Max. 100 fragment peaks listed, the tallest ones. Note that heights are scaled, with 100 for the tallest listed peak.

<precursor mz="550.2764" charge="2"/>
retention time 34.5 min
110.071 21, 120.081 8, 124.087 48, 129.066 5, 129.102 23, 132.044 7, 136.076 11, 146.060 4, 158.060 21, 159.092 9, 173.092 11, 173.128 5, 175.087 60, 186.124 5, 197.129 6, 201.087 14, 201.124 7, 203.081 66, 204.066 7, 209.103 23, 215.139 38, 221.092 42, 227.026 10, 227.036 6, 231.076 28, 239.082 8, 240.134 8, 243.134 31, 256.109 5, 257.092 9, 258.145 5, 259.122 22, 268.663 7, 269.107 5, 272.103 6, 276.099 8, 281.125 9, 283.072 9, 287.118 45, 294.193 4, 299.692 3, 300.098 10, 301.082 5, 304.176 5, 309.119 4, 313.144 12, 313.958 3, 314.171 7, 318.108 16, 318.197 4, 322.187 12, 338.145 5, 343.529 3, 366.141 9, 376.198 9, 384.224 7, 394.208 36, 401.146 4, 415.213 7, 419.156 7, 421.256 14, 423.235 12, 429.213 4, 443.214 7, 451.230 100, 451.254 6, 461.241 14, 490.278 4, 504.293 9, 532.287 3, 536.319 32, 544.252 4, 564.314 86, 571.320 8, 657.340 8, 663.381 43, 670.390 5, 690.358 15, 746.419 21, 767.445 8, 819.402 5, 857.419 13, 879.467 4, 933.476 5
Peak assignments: 110.071 [Imm-H], 215.139 [a2], 243.134 [b2], 269.107 [y2-H2O], 287.118 [y2], 314.171 [b3], 415.213 [y3], 429.213 [y7 2+], 443.214 [b4], 544.252 [y4], 657.340 [y5], 857.419 [y7], 933.476 [b8-NH3]
Ranked matches: {"LEAELEKHM": "fairly high"}
Precursor error: +0.3 ppm
Backbone bonds with an ion: 6 of 8
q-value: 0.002
Organism: Homo sapiens
Precursor neutral mass: 1098.538 Da

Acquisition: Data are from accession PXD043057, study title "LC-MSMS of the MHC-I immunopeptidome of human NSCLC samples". In terms of species, the sample is from Homo sapiens. Conditions of this sample: material: lung tumor tissue; clinical group: non-small cell lung carcinoma; extract: MHC class I immunoprecipitation (W6/32), eluted peptides. Undigested sample; no protease applied. Note that the instrument was orbitrap.